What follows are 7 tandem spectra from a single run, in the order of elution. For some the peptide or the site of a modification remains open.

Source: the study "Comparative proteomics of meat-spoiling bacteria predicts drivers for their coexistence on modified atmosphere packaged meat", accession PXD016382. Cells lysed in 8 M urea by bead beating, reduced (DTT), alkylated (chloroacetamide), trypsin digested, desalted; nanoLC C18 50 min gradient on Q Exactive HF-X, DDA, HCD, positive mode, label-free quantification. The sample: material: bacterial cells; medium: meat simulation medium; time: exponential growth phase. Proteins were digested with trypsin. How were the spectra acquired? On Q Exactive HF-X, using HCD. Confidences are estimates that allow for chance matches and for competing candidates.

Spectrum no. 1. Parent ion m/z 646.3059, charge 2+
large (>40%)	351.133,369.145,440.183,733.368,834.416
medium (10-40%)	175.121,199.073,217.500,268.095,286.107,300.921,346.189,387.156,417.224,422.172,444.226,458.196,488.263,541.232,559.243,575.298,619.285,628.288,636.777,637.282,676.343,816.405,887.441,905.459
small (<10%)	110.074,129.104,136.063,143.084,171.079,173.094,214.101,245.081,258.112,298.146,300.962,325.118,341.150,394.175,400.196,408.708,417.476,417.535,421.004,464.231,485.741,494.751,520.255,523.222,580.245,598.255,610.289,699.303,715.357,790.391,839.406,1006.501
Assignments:
m/z 834.416: y9
m/z 733.368: y8
m/z 369.145: b4-H2O
m/z 440.183: b5-H2O
m/z 905.459: y10
m/z 575.298: y6
m/z 417.224: y4
m/z 676.343: y7
m/z 199.073: b2
m/z 346.189: y3
m/z 268.095: b3-H2O
m/z 458.196: b5
m/z 816.405: y9-H2O
m/z 488.263: y5
m/z 559.243: b6
m/z 387.156: b4
m/z 286.107: b3
m/z 887.441: y10-H2O
m/z 175.121: y1
m/z 541.232: b6-H2O
m/z 444.226: y10-H2O++
m/z 598.255: b7-H2O
m/z 173.094: internal-TA
m/z 408.708: y9-H2O++
m/z 715.357: y8-H2O
m/z 258.112: a3
m/z 494.751: y11-H2O++
m/z 171.079: a2
m/z 1006.501: y11
m/z 400.196: y4-NH3
m/z 699.303: b8-H2O
m/z 143.084: internal-AA
Ranked matches:
1. TN[Ammonia-loss]STATGTSAAGNR: likely
Precursor neutral mass: 1290.597 Da

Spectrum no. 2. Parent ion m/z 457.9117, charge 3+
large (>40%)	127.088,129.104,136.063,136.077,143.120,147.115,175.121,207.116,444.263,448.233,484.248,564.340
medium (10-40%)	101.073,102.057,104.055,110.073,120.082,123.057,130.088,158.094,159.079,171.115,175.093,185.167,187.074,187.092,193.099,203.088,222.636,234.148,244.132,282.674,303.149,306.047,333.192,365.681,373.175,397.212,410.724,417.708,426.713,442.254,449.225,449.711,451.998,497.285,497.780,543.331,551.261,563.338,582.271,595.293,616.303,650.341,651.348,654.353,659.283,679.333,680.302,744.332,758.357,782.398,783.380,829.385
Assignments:
m/z 444.263: y4
m/z 175.121: y1
m/z 659.283: b6
m/z 829.385: b8
m/z 758.357: b7
m/z 222.636: y4++
m/z 543.331: y5
m/z 158.094: y1-NH3
Ranked matches:
1. TDRDGNVAVP[Oxidation]VGR: possible
Precursor neutral mass: 1370.713 Da

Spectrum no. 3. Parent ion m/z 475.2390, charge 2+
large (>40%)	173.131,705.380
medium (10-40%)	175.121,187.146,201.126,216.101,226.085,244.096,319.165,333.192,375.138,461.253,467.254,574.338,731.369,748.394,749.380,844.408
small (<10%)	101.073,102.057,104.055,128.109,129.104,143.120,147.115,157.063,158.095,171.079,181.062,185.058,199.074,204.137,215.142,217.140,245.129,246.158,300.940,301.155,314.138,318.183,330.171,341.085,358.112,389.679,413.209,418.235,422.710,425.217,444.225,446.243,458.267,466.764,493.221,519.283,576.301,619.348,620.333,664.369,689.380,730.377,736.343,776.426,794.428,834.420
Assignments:
m/z 705.380: y6
m/z 574.338: y5
m/z 244.096: b2
m/z 461.253: y4
m/z 216.101: a2
m/z 333.192: y3
m/z 175.121: y1
m/z 375.138: b3
m/z 226.085: b2-H2O
m/z 104.055: Imm-M
m/z 102.057: Imm-E
m/z 444.225: y4-NH3
m/z 834.420: y7
m/z 158.095: y1-NH3
m/z 358.112: b3-NH3
m/z 101.073: Imm-Q
Ranked matches:
1. NEMLQGTR as its M+1 isotope: confident
Intensity explained: 39%; Bond coverage: 6 of 7; Precursor neutral mass: 948.463 Da (M+1 peak)

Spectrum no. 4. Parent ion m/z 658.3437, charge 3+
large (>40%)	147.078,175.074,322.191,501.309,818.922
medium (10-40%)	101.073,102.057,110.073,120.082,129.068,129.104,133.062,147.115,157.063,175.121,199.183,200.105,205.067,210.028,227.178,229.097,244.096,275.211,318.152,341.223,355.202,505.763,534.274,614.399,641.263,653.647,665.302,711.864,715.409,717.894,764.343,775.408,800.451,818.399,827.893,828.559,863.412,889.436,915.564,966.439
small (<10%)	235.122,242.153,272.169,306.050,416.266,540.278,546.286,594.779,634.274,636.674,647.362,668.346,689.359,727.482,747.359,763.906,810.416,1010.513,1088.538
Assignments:
m/z 818.922: y16-H2O++
m/z 129.104: y1-H2O
m/z 318.152: b3
m/z 110.073: Imm-H
m/z 102.057: Imm-E
m/z 715.409: y7
m/z 101.073: Imm-Q
m/z 205.067: b2
m/z 147.115: y1
m/z 636.674: precursor-CH4SO+++
m/z 763.906: y15++
Ranked matches:
1. M[Oxidation]GLQNSVVSSHTPAELSAK as its M+1 isotope: possible
Precursor neutral mass: 1972.009 Da (M+1 peak)

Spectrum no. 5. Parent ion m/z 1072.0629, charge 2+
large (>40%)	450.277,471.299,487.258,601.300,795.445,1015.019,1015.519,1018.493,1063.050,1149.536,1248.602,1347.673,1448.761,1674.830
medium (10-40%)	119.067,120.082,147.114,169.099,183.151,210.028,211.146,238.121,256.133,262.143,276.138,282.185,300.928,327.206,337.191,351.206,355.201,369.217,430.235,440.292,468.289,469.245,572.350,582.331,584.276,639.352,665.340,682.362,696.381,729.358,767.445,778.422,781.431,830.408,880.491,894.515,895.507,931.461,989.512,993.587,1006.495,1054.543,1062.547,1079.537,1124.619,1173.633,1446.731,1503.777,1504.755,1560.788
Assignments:
m/z 1347.673: y13
m/z 1248.602: y12
m/z 1149.536: y11
m/z 1015.519: y21++ M+1
m/z 487.258: y5
m/z 1018.493: y10
m/z 450.277: b5-H2O
m/z 1015.019: y21++
m/z 1063.050: precursor-NH3++
m/z 1674.830: y17
m/z 795.445: b9
m/z 601.300: y6
m/z 430.235: y4
m/z 582.331: b6
m/z 1560.788: y16
m/z 894.515: b10
m/z 211.146: b2
m/z 468.289: b5
m/z 282.185: b3
m/z 440.292: a5
m/z 830.408: y8
m/z 355.201: internal-PASV
m/z 369.217: b4
m/z 931.461: y9
m/z 351.206: b4-H2O
m/z 469.245: y5-H2O
m/z 256.133: internal-PAS
m/z 183.151: a2
m/z 993.587: b11
m/z 1503.777: y15
m/z 665.340: y13-H2O++
m/z 147.114: y1
m/z 238.121: internal-PAS-H2O
m/z 1062.547: precursor-H2O++
m/z 729.358: y7
m/z 778.422: b9-NH3
m/z 1006.495: y21-NH3++
m/z 1446.731: y14
m/z 696.381: b8
m/z 169.099: internal-PA
m/z 767.445: a9
m/z 584.276: y6-NH3
m/z 1124.619: b12
m/z 262.143: y2
m/z 639.352: b7
Ranked matches:
1. IPASVNGGVVVMSTTQNGPADK as its M+1 isotope: confident
Intensity explained: 76%; Bond coverage: 20 of 21; Precursor neutral mass: 2142.111 Da (M+1 peak)

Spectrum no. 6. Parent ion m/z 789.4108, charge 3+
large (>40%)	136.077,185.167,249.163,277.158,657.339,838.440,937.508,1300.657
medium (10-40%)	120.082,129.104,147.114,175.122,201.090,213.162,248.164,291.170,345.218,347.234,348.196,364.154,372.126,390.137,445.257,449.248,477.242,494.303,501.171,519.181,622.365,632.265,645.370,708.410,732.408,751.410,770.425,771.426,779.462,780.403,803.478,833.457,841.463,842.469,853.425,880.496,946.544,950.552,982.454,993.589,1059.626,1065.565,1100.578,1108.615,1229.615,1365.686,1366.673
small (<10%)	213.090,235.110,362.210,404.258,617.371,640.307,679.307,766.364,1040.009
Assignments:
m/z 136.077: Imm-Y
m/z 1300.657: b13
m/z 937.508: y8
m/z 120.082: Imm-F
m/z 477.242: y4-H2O
m/z 147.114: y1
m/z 129.104: y1-H2O
m/z 1065.565: y9
Ranked matches:
1. VVIIAGPN[Deamidated]EGADYQSELLNFSK as its M+1 isotope: unlikely
2. VVIIAGPNEGADYQ[Deamidated]SELLNFSK as its M+1 isotope: unlikely
Precursor neutral mass: 2365.211 Da (M+1 peak)

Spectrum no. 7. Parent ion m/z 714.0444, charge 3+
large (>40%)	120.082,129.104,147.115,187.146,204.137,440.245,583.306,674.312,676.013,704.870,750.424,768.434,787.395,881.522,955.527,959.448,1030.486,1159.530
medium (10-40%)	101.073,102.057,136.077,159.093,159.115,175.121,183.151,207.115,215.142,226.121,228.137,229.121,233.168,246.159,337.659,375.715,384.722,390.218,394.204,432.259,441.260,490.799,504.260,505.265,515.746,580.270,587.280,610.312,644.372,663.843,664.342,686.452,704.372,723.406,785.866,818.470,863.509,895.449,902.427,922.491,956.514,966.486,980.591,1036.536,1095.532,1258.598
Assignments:
m/z 959.448: y9
m/z 674.312: y6
m/z 768.434: b7
m/z 1159.530: y11
m/z 1030.486: y10
m/z 881.522: b8
m/z 676.013: y19+++
m/z 440.245: y4
m/z 787.395: y7
m/z 750.424: b7-H2O
m/z 610.312: y6-CH4SO
m/z 102.057: Imm-E
m/z 895.449: y9-CH4SO
m/z 101.073: Imm-Q
m/z 246.159: y2
m/z 515.746: y10++
m/z 175.121: y1
m/z 183.151: a2
m/z 980.591: b9
m/z 966.486: y10-CH4SO
m/z 902.427: y8
m/z 580.270: y11++
m/z 587.280: y5
m/z 863.509: b8-H2O
m/z 394.204: y7++
m/z 1095.532: y11-CH4SO
m/z 337.659: y6++
m/z 1258.598: y12
Ranked matches:
1. LPQTVQTLVEAGDLSM[Oxidation]GHAR as its M+1 isotope: confident
Intensity explained: 48%; Bond coverage: 13 of 19; Precursor neutral mass: 2139.111 Da (M+1 peak)